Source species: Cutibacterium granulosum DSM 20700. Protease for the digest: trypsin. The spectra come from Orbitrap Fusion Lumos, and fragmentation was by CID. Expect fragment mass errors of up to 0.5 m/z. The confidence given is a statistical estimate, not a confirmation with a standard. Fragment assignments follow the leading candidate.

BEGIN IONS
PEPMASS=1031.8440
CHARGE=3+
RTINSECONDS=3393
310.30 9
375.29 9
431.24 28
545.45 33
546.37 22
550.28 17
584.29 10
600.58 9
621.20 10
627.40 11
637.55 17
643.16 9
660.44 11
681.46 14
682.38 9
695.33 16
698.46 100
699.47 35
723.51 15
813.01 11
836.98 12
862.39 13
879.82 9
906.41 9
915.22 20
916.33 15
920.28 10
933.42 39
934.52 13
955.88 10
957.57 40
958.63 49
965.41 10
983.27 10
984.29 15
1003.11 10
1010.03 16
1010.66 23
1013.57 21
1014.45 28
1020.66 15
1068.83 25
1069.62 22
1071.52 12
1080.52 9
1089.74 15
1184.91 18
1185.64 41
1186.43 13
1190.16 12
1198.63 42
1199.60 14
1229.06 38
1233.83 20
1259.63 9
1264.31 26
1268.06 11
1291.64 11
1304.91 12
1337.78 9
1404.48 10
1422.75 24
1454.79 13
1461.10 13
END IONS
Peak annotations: -
Suggested sequence: no peptide assigned
Observed mass: 3092.510 Da